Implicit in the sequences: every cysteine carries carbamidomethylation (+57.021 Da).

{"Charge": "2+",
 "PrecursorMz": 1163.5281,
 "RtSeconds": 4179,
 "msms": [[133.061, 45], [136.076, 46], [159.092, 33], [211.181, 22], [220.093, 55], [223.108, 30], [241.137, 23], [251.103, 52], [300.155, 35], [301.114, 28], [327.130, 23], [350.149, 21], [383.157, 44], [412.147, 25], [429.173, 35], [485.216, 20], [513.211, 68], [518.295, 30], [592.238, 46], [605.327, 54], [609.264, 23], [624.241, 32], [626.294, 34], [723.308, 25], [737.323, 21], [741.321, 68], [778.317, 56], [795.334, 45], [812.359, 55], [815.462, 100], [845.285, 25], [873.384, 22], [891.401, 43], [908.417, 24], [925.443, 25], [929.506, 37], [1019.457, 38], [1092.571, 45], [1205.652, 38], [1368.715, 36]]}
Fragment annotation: 133.061: y1+ | 220.093: y2+ | 383.157: y3+ | 301.114: b3+ | 429.173: b4+ | 592.238: b5+ | 778.317: b6+ | 891.401: b7+ | 1019.457: b8+ | 412.147: b4-NH3+ | 873.384: b7-H2O+ | 300.155: internal LDA | 327.130: internal PDN | 513.211: internal PDNW | 626.294: internal PDNWL | 741.321: internal PDNWLD | 136.076: imm. Y | 159.092: imm. W
ID: DGQQYWLQPDNWLDAIYSN - 0.50; or DGQQYWLQPDNWIDAIYSN - 0.50
Precursor neutral mass: 2325.042 Da

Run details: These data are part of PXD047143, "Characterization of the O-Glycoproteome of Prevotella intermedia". The biological source of the sample is Prevotella intermedia ATCC 25611 = DSM 20706. Sample details: strain: ATCC 25611. Proteins were subjected to digestion with trypsin. MS/MS acquired on Orbitrap Fusion Lumos.